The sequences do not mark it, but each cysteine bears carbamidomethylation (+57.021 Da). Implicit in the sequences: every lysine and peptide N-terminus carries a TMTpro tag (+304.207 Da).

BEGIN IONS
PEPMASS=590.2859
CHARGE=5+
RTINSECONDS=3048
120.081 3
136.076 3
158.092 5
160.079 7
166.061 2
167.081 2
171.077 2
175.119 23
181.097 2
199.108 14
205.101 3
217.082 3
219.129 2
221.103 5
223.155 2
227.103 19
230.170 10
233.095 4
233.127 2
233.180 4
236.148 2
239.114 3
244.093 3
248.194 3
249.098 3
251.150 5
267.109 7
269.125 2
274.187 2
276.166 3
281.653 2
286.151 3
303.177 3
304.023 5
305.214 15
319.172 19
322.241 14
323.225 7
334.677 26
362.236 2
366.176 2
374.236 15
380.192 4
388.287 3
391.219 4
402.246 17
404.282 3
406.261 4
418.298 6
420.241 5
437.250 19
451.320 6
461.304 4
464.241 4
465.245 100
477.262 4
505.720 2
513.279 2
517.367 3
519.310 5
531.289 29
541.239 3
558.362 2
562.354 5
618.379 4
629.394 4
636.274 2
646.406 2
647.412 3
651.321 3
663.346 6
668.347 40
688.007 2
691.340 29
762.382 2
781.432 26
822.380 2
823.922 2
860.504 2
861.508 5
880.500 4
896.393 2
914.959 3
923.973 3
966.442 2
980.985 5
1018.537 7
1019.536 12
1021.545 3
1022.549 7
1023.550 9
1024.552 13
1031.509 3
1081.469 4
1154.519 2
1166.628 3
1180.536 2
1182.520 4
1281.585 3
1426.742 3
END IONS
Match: CPEMTDQAHM[Oxidation]PYTNAVIHEVQR
Conf.: 0.80
Runners-up: CPEM[Oxidation]TDQAHMPYTNAVIHEVQR - 0.10
Too few site-determining ions to place the modification firmly.
Neutral mass: 2946.393 Da
Ions assigned under the best match:
136.076,imm. Y
158.092,y1-NH3
175.119,y1
199.108,internal PE-CO
205.101,internal MT-CO
217.082,internal TD
223.155,internal IH-CO
227.103,internal PE
233.095,internal MT
239.114,internal HE-CO
244.093,internal DQ
249.098,internal HE-H2O
251.150,internal IH
267.109,internal HE
286.151,y2-NH3
303.177,y2
305.214,cleaved tag
334.677,y5++
366.176,internal HEV
380.192,internal IHE
391.219,y6++
402.246,y3
437.250,a1
465.245,b1
513.279,y4-H2O
531.289,y4
651.321,y5-NH3
663.346,a3
668.347,y5
691.340,b3
781.432,y6
822.380,b4
880.500,y7
1166.628,y10
1426.742,y12

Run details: Derived from Rattus norvegicus. Tissue lysed in RIPA buffer with inhibitors; SP3 digestion with trypsin; TMTpro 16-plex labelling; two fractions; nano-LC (UltiMate 3000, NanoMate ESI) on Q Exactive HF, top-15 data-dependent acquisition. Recorded for this sample: strain: Wistar (RjHan:WI), male; material: liver; fraction: 2. Digested with trypsin. These are HCD spectra acquired on Q Exactive HF.